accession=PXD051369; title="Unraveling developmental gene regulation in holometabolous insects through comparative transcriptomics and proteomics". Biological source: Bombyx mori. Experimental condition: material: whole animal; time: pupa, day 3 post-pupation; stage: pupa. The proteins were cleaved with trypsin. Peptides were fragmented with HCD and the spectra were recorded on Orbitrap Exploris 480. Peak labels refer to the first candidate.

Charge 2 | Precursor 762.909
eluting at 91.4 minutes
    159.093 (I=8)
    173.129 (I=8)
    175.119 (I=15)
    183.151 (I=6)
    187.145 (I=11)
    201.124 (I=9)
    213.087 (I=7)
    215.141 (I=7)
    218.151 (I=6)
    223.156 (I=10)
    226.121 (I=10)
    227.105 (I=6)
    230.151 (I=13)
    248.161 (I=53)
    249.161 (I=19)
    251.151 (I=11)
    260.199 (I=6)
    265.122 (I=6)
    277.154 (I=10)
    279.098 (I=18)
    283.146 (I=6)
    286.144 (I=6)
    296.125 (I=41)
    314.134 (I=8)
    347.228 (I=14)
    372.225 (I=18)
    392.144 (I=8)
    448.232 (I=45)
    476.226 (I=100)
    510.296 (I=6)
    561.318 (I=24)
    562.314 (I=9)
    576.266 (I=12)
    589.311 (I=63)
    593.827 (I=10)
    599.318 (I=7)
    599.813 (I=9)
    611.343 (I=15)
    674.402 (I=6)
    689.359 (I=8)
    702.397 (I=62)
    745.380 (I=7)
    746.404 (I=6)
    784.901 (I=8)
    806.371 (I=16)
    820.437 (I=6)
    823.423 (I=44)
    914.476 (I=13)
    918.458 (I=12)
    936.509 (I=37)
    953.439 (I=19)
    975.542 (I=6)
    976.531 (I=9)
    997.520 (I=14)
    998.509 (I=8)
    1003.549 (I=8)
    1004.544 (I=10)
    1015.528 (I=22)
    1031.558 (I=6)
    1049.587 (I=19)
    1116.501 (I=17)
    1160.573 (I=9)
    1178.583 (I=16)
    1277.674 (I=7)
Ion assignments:
int(VT-CO)	173.129
int(VT)	201.124
int(PD)	213.087
int(LH-CO)	223.156
y2-H2O	230.151
y2	248.161
int(LH)	251.151
int(PDT-H2O)	296.125
int(PDT)	314.134
y3	347.228
a4	448.232
b4	476.226
y4	510.296
a5	561.318
int(PDTYV)	576.266
b5	589.311
y10²⁺	593.827
y5	611.343
a6	674.402
b6	702.397
y7	823.423
b8	914.476
y8	936.509
b9-H2O	997.520
b9-NH3	998.509
b9	1015.528
y9	1049.587
b10-H2O	1160.573
b10	1178.583
b11	1277.674
Best hit: [Gln->pyro-Glu]-QNLHILPDTYVTK, 99%
Elemental formula: C70H109N17O21
Calculated mass: 1523.7984 Da
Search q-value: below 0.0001
Observed mass: 1523.803 Da
Stretches of unproven order: Q1-L3, P7-D8, T12-K13